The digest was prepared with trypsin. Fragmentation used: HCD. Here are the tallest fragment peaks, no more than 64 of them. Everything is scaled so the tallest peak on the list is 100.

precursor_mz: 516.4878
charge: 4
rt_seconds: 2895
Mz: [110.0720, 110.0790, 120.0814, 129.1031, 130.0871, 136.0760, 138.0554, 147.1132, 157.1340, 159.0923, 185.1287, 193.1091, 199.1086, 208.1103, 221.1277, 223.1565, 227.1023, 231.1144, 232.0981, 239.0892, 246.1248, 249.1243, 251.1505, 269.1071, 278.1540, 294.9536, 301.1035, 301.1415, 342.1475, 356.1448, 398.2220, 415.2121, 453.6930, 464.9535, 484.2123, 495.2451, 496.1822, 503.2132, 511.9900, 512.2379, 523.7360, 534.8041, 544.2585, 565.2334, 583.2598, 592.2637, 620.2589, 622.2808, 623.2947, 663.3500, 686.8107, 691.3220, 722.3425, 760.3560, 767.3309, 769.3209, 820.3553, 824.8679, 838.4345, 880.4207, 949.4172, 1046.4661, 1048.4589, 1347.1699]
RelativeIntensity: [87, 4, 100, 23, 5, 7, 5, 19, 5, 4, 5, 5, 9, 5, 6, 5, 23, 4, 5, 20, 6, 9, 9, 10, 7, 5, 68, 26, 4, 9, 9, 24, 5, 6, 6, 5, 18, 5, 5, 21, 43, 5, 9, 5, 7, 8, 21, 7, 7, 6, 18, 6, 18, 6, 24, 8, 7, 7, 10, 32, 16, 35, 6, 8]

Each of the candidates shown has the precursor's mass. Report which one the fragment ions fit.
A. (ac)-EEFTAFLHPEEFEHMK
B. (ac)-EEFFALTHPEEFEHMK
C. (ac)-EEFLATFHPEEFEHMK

Chosen: A ((ac)-EEFTAFLHPEEFEHMK).

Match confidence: 99%
Assigned peaks:
110.0720	imm H
120.0814	imm F
129.1031	y1-H2O
130.0871	y1-NH3
147.1132	y1
199.1086	internal PE-CO
208.1103	y3^2
221.1277	internal FT-CO
223.1565	internal LH-CO
227.1023	internal PE
231.1144	y5^3
249.1243	internal FT
251.1505	internal LH
269.1071	internal HM
278.1540	y2
301.1035	b2
356.1448	internal PEE
398.2220	internal FLH
415.2121	y3
503.2132	internal PEEF
511.9900	parent-H2O^4
512.2379	parent-NH3^4
523.7360	y8^2
544.2585	y4
583.2598	y9-H2O^2
592.2637	y9^2
620.2589	b5
622.2808	b10^2
686.8107	b11^2
691.3220	y5
722.3425	y11^2
767.3309	b6
769.3209	internal PEEFEH
820.3553	y6
824.8679	b13^2
880.4207	b7
949.4172	y7
1046.4661	y8